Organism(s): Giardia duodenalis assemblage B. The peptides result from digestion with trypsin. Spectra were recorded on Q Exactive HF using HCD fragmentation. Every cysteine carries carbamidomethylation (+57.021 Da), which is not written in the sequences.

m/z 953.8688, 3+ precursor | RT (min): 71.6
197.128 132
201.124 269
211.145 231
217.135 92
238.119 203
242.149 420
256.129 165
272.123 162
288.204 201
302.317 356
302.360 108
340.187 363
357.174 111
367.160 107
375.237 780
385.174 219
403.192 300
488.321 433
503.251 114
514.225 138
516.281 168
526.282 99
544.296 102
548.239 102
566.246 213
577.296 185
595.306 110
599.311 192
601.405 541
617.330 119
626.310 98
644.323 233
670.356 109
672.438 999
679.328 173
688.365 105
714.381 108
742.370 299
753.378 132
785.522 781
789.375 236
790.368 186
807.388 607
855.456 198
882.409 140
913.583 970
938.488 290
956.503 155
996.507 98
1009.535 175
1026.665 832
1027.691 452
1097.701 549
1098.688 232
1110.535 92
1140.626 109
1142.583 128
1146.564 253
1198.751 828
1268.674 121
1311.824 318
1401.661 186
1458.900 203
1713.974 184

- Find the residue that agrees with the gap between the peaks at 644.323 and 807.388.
  The gap amounts to 163.065; the matching residue is tyrosine (Y) at residue mass 163.063.

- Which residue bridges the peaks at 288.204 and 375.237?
  The separation is 87.033, consistent with serine (S) at residue mass 87.032.

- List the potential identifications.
  LQSDSLYPIEPSAFLTAIQIALLSLR
Confidence: 0.99
Also possible: none

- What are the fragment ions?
  y2+ (288.20) | y3+ (375.24) | y4+ (488.32) | y5+ (601.41) | y6+ (672.44) | y7+ (785.52) | y8+ (913.58) | y9+ (1026.67) | y10+ (1097.70) | y11+ (1198.75) | y12+ (1311.82) | y13+ (1458.90) | b2+ (242.15) | b6+ (644.32) | b7+ (807.39) | b10+ (1146.56) | b6-H2O+ (626.31) | b7-H2O+ (789.38) | b7-NH3+ (790.37) | int SL (201.12) | int PI (211.15) | int PSA-H2O (238.12) | int PSA (256.13) | int PIE (340.19) | int EPSA (385.17) | int YPIE (503.25) | int PSAFL (516.28) | int PIEPSA (595.31) | int PSAFLT (617.33)

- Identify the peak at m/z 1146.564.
  Ion b10+ is the peak at m/z 1146.564: the first 10 residues (LQSDSLYPIE), charge 1+.

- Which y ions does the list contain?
  y2, y3, y4, y5, y6, y7, y8, y9, y10, y11, y12 and y13.